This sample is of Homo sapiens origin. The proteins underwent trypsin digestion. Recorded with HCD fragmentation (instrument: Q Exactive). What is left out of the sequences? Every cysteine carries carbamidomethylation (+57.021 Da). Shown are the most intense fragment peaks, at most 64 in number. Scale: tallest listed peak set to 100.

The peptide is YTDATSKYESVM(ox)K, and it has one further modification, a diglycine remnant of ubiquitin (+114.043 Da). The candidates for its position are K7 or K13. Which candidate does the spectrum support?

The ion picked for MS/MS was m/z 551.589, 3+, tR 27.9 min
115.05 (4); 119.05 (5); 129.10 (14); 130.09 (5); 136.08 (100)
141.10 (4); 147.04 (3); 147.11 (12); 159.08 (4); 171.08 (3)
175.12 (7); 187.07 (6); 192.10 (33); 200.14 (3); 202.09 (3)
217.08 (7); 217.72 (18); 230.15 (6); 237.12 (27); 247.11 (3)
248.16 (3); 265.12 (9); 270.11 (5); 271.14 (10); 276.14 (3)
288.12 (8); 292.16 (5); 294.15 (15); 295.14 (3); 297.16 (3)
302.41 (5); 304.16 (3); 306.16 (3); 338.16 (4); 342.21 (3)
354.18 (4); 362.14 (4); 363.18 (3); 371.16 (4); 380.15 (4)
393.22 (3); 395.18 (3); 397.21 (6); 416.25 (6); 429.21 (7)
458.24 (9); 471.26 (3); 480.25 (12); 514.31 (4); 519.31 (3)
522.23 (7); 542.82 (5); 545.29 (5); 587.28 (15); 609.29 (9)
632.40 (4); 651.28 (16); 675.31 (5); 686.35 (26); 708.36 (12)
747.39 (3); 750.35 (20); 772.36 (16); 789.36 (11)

Putting the modification on K7 matches y1 at 147.11, y2 at 294.15 and y6 at 772.36; putting it on K13 does not. The site of modification is K7; the peptide is YTDATSK(gg)YESVM(ox)K.

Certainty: 0.99
Peaks accounted for:
129.10,y1-H2O
130.09,y1-NH3
136.08,imm. Y
147.11,y1
230.15,y2-CH4SO
237.12,a2
247.11,b2-H2O
265.12,b2
270.11,internal TDA-H2O
276.14,y2-H2O
288.12,internal TDA
294.15,y2
362.14,b3-H2O
380.15,b3
393.22,y3
416.25,y4-CH4SO
480.25,y4
545.29,y5-CH4SO
609.29,y5
708.36,y6-CH4SO
772.36,y6